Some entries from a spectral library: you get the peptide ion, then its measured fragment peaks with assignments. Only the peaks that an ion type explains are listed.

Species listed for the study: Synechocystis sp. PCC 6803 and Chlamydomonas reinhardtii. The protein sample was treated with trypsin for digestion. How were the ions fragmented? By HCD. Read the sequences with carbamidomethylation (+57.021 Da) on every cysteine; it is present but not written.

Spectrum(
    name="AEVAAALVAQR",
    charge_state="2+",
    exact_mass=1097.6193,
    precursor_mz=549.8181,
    mzs=np.array([143.081,143.118,171.113,173.092,175.119,201.087,214.118,229.118,242.150,282.144,286.152,300.155,303.177,357.188,371.192,374.214,442.229,473.283,513.270,586.367,657.403,728.439,799.477,898.546]),
    intensities=np.array([44,67,80,341,132,781,42,37,75,35,56,267,47,89,84,152,66,259,41,330,566,820,999,335]),
    label=["int AA","int VA-28","int VA","a2","y1","b2","int AAA","int EV","int VAA","b3-18","y2-17","b3","y2","y3-17","b4","y3","b5","y4","b6","y5","y6","y7","y8","y9"]
)
Estimated probability: 99%

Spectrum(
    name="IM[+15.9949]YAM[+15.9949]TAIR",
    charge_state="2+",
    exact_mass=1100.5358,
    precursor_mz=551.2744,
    mzs=np.array([136.075,175.119,197.128,261.127,424.188,460.288,543.323,607.323,614.361,678.358,777.422,841.422,924.454,988.453]),
    intensities=np.array([61,158,233,426,56,108,175,119,274,414,999,827,284,127]),
    label=["immonium Y","y1","b2-64","b2","b3","y4","y5-64","y5","y6-64","y6","y7-64","y7","y8-64","y8"]
)
Estimated probability: 99%

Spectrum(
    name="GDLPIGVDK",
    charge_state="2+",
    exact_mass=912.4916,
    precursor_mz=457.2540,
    mzs=np.array([129.102,145.061,147.112,173.055,183.149,211.144,262.139,268.166,314.686,418.229,531.311,628.363]),
    intensities=np.array([98,101,95,93,203,106,215,137,350,338,219,999]),
    label=["y1-18","a2","y1","b2","int LP-28","int LP","y2","int PIG","y6^2","y4","y5","y6"]
)
Estimated probability: 99%

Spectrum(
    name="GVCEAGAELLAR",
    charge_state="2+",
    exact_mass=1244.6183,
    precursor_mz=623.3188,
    mzs=np.array([129.102,133.043,157.097,175.119,246.156,262.086,290.079,317.128,359.240,361.117,472.324,536.265,601.366,672.404,729.423,800.460,911.498,929.503,1089.532]),
    intensities=np.array([338,544,109,140,104,195,308,106,74,158,141,71,130,147,866,999,63,554,252]),
    label=["a2","immonium C(cam)","b2","y1","y2","int CE-28","int CE","b3","y3","int CEA","y4","y10-18^2","y5","y6","y7","y8","y9-18","y9","y10"]
)
Estimated probability: 99%

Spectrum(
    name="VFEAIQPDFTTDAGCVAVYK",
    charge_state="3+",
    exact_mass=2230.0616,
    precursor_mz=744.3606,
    mzs=np.array([120.081,129.102,130.086,136.076,147.113,185.092,201.087,213.087,219.149,242.150,247.144,277.117,292.165,310.175,313.186,348.155,360.155,376.186,388.164,409.244,447.222,461.201,461.238,480.281,532.312,560.306,579.347,677.277,688.368,739.379,772.354,796.399,827.373,867.438,982.473,1083.508,1184.552,1525.683]),
    intensities=np.array([973,96,175,115,220,125,208,468,999,202,606,147,158,604,155,428,264,568,314,256,854,164,213,328,167,394,184,285,251,143,186,865,124,625,431,587,196,106]),
    label=["immonium F","y1-18","y1-17","immonium Y","y1","int PD-28","int EA","int PD","a2","int IQ","b2","int FE","y2-18","y2","int AIQ","int FEA","int PDF","b3","int AGCV","y3","b4","int PDFT","int FEAI","y4","a5","b5","y5","int PDFTTD","b6","y6","y14^2","y7","y15-18^2","y8","y9","y10","y11","y14-18"]
)
Estimated probability: 99%